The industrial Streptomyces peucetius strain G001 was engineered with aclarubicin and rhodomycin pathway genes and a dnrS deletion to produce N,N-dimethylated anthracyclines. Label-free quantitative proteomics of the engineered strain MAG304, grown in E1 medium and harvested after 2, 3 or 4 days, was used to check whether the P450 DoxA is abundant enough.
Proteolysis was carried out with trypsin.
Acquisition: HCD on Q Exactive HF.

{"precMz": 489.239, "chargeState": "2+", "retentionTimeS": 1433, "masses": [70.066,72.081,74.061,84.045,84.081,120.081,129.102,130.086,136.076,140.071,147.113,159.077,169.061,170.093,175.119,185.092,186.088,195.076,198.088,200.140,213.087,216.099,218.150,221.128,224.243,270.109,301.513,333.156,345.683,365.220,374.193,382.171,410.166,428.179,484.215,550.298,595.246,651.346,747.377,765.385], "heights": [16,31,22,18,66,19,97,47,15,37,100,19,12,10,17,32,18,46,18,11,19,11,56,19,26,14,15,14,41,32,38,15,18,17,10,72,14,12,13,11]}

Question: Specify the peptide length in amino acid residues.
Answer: 10 amino acid residues.

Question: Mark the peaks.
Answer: 147.113 y1+, 218.150 y2+, 365.220 y3+, 550.298 y5+, 651.346 y6+, 765.385 y8+, 213.087 b2+, 270.109 b3+, 428.179 b5+, 129.102 y1-H2O+, 130.086 y1-NH3+, 200.140 y2-H2O+, 345.683 y7-H2O++, 747.377 y8-H2O+, 374.193 y8-H2O++, 195.076 b2-H2O+, 410.166 b5-H2O+, 595.246 b7-H2O+, 84.045 a1+, 185.092 a2+, 159.077 internal TG, 186.088 internal GQ, 198.088 internal TGG-H2O, 216.099 internal TGG, 333.156 internal GQF, 74.061 immonium T, 84.081 immonium K-NH3, 120.081 immonium F

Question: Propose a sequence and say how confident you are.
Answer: (pyro)-QTGGTGQFAK
Confidence: 99%
Other contenders: none

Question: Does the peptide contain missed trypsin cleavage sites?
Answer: Missed sites: 0.

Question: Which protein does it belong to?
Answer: Elongation factor G (fusA, A0ABY6IAE1), residues 513 to 522.

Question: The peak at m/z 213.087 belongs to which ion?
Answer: The signal at m/z 213.087 is annotated b2+: the first 2 residues (QT), charge 1+.